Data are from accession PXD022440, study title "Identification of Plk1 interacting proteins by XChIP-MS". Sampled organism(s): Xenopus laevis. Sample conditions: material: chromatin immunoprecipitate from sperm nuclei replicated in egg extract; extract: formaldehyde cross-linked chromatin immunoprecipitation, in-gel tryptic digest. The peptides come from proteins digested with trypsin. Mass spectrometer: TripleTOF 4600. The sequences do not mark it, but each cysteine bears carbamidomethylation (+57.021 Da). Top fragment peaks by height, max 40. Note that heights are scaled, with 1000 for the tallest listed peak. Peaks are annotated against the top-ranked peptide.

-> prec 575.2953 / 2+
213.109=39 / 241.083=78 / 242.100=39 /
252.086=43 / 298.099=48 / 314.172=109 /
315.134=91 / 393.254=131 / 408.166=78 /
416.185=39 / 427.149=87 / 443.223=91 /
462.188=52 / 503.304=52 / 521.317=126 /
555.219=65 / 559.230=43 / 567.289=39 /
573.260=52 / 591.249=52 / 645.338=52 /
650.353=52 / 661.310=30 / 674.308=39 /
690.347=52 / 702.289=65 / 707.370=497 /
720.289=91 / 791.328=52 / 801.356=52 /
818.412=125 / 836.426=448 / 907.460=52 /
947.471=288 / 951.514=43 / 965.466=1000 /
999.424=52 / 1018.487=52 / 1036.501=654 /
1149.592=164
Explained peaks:
393.254  y3+ +FVK
521.317  y4+ +Q
650.353  y5+ +E
707.370  y6+ +G
836.426  y7+ +E
965.466  y8+ +E
1036.501  y9+ +A
314.172  b3+ +LAE
443.223  b4+ +E
503.304  y4-H2O+
690.347  y6-NH3+
818.412  y7-H2O+
947.471  y8-H2O+
1018.487  y9-H2O+
1149.592  p+
315.134  int. GEQ
Best match: LAEEGEQFVK (confident, 99%)
PTMs: none
Chemical formula: C51H80N12O18
Share of listed intensity explained: 75%
Protein match: Sterol carrier protein 2-like (LOC108715604, A0A8J1KJD2)
Observed mass: 1148.576 Da
Order not fixed by the main ion series: F8-K10